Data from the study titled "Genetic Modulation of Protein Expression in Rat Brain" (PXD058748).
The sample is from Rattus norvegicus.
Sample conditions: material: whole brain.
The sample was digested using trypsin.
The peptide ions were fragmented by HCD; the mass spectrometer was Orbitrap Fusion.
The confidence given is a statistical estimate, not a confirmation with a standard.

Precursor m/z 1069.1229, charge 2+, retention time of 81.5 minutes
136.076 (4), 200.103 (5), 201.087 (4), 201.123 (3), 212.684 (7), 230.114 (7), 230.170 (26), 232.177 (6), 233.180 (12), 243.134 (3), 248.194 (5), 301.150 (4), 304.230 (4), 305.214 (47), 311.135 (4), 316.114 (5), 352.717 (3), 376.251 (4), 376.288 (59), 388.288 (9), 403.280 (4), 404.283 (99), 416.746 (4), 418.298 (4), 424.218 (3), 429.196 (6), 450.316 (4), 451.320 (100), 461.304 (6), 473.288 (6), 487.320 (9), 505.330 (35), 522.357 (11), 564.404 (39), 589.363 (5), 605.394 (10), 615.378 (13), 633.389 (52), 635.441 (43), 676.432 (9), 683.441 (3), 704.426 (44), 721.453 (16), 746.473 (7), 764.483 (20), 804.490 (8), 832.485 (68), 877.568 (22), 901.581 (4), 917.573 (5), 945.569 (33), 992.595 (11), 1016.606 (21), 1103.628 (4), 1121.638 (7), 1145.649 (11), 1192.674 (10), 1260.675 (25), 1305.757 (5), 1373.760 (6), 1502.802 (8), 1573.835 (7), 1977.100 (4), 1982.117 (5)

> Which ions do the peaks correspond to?
int. QA 200.103
int. AE 201.087
int. TQ 230.114
int. IE 243.134
int. TQA 301.150
tag ion 305.214
int. AED 316.114
a1 376.288
b1 404.283
int. LAED 429.196
y1 451.320
b2-H2O 487.320
b2 505.330
y2 564.404
a3 605.394
b3-H2O 615.378
b3 633.389
y3 635.441
a4 676.432
b4 704.426
y4-H2O 746.473
y4 764.483
a5 804.490
b5 832.485
y5 877.568
a6 917.573
b6 945.569
y6 992.595
b7 1016.606
y7-H2O 1103.628
y7 1121.638
b8 1145.649
y8 1192.674
b9 1260.675
y9 1305.757
b10 1373.760
b11 1502.802
b12 1573.835

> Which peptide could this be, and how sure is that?
(tmtpro)-VTQAQLAEDIEALK(tmtpro)
ID confidence: 0.99

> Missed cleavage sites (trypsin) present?
There are none.

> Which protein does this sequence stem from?
Transmembrane and coiled-coil domain family 3 (Tmcc3, A0ABK0LNJ4), residues 343 to 356.

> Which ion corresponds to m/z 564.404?
m/z 564.404 is assigned as y2, that is, the last 2 residues (LK), charge 1+.